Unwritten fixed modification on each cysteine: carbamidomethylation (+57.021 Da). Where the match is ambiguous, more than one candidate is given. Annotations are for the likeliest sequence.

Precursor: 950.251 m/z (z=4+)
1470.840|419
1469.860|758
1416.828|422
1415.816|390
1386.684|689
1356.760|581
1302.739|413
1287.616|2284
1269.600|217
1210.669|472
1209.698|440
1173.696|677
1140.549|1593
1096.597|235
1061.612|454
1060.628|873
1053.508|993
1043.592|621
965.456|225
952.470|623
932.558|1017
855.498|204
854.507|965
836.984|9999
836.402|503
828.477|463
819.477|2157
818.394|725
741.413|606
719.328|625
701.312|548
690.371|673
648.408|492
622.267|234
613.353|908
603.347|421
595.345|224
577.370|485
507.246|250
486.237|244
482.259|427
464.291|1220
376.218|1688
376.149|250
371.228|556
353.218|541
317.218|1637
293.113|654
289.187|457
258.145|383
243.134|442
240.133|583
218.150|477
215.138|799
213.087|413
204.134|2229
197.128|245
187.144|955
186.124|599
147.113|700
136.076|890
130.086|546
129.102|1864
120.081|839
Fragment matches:
- 147.113: y1
- 218.150: y2
- 289.187: y3
- 376.218: y4
- 603.347: y6
- 690.371: y7
- 952.470: y9
- 1053.508: y10
- 1140.549: y11
- 1287.616: y12
- 1386.684: y13
- 129.102: y1-H2O
- 130.086: y1-NH3
- 1269.600: y12-H2O
- 507.246: internal-TLYE
- 120.081: imm. F
- 136.076: imm. Y
Proposed sequence: [Carbamyl]-KHLKPLAKFLNDVKTLYETEVFSTDFSNISAAK, 0.90
Modified residues: carbamylation on the N-terminus
Formula: C174H273N43O52
Theoretical neutral mass: 3797.0040 Da
Protein match: Thyroxine-binding globulin (SERPINA7, P05543)
Position in protein: 138-170
Species: Homo sapiens
Measured neutral mass: 3796.975 Da
Stretches of unproven order: K1-E20, D25-F26, N28-I29

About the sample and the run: Sample organism: Homo sapiens. Fragmentation = HCD.